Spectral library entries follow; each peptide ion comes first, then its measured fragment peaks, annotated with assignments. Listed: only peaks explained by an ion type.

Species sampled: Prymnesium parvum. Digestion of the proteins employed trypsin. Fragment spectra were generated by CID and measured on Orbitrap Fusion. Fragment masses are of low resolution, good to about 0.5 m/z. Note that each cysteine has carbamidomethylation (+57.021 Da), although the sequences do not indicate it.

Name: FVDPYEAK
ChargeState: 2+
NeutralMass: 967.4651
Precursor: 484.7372
Mz: [218.22, 219.22, 247.12, 362.19, 604.35, 607.36, 722.44, 751.33, 821.44]
intensity: [3, 40, 30, 15, 1, 23, 100, 5, 3]
label: ["y2", "a2", "b2", "b3", "b5-H2O", "y5", "y6", "b6", "y7"]
Chance of being right: 0.99

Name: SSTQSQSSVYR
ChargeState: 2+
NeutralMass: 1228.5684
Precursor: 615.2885
Mz: [276.18, 338.18, 404.17, 437.24, 491.31, 524.37, 528.32, 606.30, 611.35, 739.41, 826.42, 874.37, 954.42, 1055.58]
intensity: [14, 100, 21, 37, 12, 19, 64, 95, 63, 32, 81, 19, 23, 14]
label: ["b3", "y2", "b4", "y3", "b5", "y4", "y9^2+", "parent-H2O^2+", "y5", "y6", "y7", "b9-H2O", "y8", "y9"]
Chance of being right: 0.99